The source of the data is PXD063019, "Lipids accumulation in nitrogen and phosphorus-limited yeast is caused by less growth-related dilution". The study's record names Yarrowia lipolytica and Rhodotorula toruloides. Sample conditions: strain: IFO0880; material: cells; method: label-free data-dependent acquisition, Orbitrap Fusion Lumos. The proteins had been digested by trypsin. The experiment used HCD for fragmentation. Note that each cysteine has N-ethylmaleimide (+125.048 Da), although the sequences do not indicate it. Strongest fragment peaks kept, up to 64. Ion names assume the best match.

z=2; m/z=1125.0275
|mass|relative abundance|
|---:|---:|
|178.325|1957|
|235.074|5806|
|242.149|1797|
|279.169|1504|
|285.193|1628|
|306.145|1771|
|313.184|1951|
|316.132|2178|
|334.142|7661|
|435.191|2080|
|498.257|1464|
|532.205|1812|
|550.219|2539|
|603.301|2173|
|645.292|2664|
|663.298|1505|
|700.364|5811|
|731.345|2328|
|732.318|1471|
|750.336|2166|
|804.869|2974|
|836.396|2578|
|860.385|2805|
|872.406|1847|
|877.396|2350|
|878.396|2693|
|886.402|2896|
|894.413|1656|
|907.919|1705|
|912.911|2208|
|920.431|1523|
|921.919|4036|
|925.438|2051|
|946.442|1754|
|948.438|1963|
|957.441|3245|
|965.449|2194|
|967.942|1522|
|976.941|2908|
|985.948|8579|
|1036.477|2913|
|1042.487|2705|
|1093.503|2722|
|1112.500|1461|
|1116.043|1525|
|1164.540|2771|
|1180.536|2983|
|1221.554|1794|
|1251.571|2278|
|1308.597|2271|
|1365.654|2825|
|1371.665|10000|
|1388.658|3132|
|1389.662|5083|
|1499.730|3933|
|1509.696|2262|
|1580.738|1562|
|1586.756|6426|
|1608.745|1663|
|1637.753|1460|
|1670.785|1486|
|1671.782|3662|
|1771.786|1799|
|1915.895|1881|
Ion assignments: 1371.665 (y13), 985.948 (b20^2+), 334.142 (b3), 1586.756 (y16), 235.074 (b2), 921.919 (b18^2+), 1499.730 (y15), 957.441 (b19^2+), 804.869 (b16^2+), 976.941 (b20-18^2+), 886.402 (b17^2+), 1365.654 (b14), 860.385 (b9-18), 1042.487 (b21^2+), 878.396 (b9), 645.292 (b6-18), 550.219 (b5), 877.396 (b17-18^2+), 912.911 (b18-18^2+), 316.132 (b3-18), 750.336 (b7), 435.191 (b4), 948.438 (b19-18^2+), 313.184 (internal-AAGL), 1915.895 (y19), 532.205 (b5-18), 1771.786 (b17), 242.149 (internal-AGL), 306.145 (a3), 1608.745 (b16), 1580.738 (a16), 1116.043 (precursor-18^2+), 663.298 (b6), 279.169 (y2), 732.318 (b7-18), 1112.500 (b11)
Call: M[+15.9949]SVTDLSGAPHGPVDQYAAGLF, probability 99%
Precursor error: -2.9 ppm
Explained intensity: 62%
Bonds covered: 15 of 21
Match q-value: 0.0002
Neutral mass: 2248.040 Da
Termini: one end was not made by the enzyme
Order not shown by the fragments: M1-S2, G8-A9, P10-H11, G12-V14, D15-Q16